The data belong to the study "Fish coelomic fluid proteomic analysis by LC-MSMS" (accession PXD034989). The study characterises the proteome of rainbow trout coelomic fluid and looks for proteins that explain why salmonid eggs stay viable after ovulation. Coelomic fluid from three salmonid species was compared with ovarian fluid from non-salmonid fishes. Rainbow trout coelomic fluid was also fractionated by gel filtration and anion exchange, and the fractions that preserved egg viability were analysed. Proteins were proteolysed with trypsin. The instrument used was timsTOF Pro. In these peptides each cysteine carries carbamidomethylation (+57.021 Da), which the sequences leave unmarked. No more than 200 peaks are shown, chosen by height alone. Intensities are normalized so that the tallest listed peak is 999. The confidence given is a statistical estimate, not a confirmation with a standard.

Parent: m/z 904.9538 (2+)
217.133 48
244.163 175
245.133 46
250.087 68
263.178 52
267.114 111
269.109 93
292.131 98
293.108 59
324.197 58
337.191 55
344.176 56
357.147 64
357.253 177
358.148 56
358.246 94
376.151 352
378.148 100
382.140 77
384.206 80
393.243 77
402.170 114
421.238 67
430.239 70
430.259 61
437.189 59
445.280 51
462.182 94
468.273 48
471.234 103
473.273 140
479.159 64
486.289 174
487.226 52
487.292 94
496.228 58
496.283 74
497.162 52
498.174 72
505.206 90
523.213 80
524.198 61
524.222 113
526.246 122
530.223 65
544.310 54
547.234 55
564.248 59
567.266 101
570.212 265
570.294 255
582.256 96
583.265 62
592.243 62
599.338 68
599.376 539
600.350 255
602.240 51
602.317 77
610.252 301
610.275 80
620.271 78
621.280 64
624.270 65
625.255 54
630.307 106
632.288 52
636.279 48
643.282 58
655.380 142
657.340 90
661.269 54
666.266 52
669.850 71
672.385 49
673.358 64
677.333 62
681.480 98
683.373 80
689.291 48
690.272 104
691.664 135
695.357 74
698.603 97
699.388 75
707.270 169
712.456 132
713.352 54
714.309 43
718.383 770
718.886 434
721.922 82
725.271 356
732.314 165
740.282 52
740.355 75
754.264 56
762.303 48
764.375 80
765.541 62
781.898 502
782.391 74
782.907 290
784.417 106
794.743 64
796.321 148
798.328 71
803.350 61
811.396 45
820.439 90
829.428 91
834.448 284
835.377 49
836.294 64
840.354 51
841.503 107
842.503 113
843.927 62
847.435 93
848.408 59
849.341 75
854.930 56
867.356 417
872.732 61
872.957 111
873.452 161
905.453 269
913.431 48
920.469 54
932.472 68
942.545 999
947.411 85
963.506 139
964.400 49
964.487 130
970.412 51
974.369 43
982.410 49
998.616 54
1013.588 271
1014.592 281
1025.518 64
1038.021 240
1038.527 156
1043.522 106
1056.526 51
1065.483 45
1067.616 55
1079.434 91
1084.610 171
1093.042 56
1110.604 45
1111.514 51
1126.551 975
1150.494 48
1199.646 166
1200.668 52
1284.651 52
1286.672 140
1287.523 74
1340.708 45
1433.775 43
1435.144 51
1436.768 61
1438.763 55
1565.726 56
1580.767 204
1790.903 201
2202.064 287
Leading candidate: DLM[Oxidation]FSDAATELIELPK (confidence 0.99)
Molecular formula: C80H129N17O28S; Error: +0.9 ppm; Explained intensity: 34%; Neutral mass: 1807.893 Da; Residues whose order the peaks leave open: P15-K16
Annotation:
244.163  y2
357.253  y3
376.151  b3
382.140  internal M[Oxidation]FS
468.273  y4-18
486.289  y4
487.292  y4 M+1
505.206  b4-18
523.213  b4
582.256  a5
592.243  b5-18
599.376  y5
610.252  b5
707.270  b6-18
712.456  y6
725.271  b6
732.314  b7-64
781.898  y14-18^2+
796.321  b7
803.350  b8-64
841.503  y7
842.503  y7 M+1
847.435  y15^2+
849.341  b8-18
867.356  b8
942.545  y8
1013.588  y9
1014.592  y9 M+1
1079.434  b10-18
1084.610  y10
1199.646  y11
1286.672  y12
1565.726  b14
1580.767  y14